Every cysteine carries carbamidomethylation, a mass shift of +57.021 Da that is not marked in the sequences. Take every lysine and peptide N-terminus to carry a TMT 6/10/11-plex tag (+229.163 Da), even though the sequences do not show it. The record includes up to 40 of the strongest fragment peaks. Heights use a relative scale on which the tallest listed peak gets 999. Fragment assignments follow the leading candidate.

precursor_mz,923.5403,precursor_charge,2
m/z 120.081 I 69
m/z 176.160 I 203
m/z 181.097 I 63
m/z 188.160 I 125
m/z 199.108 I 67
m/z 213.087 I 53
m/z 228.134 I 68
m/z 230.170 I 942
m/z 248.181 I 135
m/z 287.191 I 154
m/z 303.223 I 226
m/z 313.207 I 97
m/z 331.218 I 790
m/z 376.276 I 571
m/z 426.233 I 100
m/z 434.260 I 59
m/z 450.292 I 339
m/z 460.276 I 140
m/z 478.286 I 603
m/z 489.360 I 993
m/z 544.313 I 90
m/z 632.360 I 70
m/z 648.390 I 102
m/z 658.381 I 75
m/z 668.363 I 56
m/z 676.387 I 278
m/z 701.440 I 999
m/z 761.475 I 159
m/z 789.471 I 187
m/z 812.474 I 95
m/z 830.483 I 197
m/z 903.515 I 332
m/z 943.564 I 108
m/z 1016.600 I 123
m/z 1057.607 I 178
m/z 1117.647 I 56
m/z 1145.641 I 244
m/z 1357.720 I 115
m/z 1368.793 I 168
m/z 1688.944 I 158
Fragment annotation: 376.276 y1+ +K, 489.360 y2+ +I, 701.440 y4+ +PD, 830.483 y5+ +E, 943.564 y6+ +I, 1057.607 y7+ +N, 1368.793 y10+ +PTI, 331.218 b1+ +T, 478.286 b2+ +F, 676.387 b4+ +PT, 789.471 b5+ +I, 903.515 b6+ +N, 1016.600 b7+ +I, 1145.641 b8+ +E, 1357.720 b10+ +PD, 812.474 y5-H2O+, 460.276 b2-H2O+, 658.381 b4-H2O+, 303.223 a1+, 450.292 a2+, 648.390 a4+, 761.475 a5+, 1117.647 a8+, 181.097 int. PT-H2O, 199.108 int. PT, 213.087 int. PD, 228.134 int. IN, 426.233 int. PTIN, 668.363 int. PTINIE, 120.081 F immonium, 230.170 cleaved tag
Suggested sequence: TFPTINIEPDIK [secure, 99%]
Modified residues: only the fixed ones; Formula: C80[13C]8H142N16[15N]2O24; Error: +0.4 ppm; Intensity explained: 89%; Bond coverage: 9 of 11; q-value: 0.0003; Protein: Glutathione peroxidase 2 (GPX2, P18283); Taxon: Homo sapiens; Neutral mass: 1845.066 Da; Order not fixed by the main ion series: P3-T4, P9-D10

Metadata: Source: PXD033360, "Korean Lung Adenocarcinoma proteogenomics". Organism of origin: Homo sapiens. Conditions of this sample: material: lung tissue; clinical group: never-smoker lung adenocarcinoma without EGFR or ALK alteration; extract: tryptic peptides, high-pH reversed-phase fraction, global proteome; fraction: 5. Protease used: trypsin. Spectra were recorded on Q Exactive using HCD fragmentation.